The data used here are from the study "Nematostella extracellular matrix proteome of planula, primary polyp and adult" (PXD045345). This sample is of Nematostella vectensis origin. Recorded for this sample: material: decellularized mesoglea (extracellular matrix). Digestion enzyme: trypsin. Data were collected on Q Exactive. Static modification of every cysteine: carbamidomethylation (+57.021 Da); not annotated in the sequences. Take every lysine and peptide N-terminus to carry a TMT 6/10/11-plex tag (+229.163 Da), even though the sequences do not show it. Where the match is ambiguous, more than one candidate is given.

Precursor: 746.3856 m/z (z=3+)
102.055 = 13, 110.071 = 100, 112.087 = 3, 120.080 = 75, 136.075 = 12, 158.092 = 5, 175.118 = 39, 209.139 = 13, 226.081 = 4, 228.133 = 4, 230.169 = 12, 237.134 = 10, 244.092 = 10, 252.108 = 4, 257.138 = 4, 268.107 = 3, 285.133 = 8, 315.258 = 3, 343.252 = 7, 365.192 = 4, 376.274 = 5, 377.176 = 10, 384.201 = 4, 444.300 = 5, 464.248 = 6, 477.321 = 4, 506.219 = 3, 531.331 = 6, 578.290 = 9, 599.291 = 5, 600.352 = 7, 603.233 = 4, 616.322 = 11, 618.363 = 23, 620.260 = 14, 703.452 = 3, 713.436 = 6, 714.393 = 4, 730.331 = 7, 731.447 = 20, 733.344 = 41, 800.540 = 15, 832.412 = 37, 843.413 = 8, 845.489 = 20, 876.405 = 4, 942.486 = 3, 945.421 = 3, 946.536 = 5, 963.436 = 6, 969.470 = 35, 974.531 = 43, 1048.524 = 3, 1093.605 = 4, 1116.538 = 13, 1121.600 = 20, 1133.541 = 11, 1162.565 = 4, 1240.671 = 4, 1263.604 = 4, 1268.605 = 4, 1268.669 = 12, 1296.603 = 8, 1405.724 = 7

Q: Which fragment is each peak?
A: 175.118 [y1 +R]; 377.176 [y3 +SD]; 506.219 [y4 +E]; 620.260 [y5 +N]; 733.344 [y6 +I]; 832.412 [y7 +V]; 969.470 [y8 +H]; 1116.538 [y9 +F]; 1263.604 [y10 +F]; 343.252 [b1 +L]; 444.300 [b2 +T]; 531.331 [b3 +S]; 618.363 [b4 +S]; 731.447 [b5 +L]; 845.489 [b6 +N]; 974.531 [b7 +E]; 1121.600 [b8 +F]; 1268.669 [b9 +F]; 1405.724 [b10 +H]; 158.092 [y1-NH3]; 603.233 [y5-NH3]; 600.352 [b4-H2O]; 713.436 [b5-H2O]; 315.258 [a1]; 703.452 [a5]; 946.536 [a7]; 1093.605 [a8]; 1240.671 [a9]; 209.139 [HV-CO internal]; 226.081 [NE-H2O internal]; 228.133 [LN internal]; 237.134 [HV internal]; 244.092 [NE internal]; 257.138 [FH-CO internal]; 285.133 [FH internal]; 384.201 [FHV internal]; 102.055 [E immonium]; 110.071 [H immonium]; 112.087 [R-NH3 immonium]; 120.080 [F immonium]; 230.169 [intact tag]

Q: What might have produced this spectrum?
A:
1. LTSSLNEFFHVINESDR [firm, 99%]

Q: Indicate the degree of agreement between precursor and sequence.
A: The mass error is +1.0 ppm, as the calculated m/z is 746.3848.

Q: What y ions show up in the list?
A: y1, y3, y4, y5, y6, y7, y8, y9 and y10.

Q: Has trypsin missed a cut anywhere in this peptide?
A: Missed sites: 0.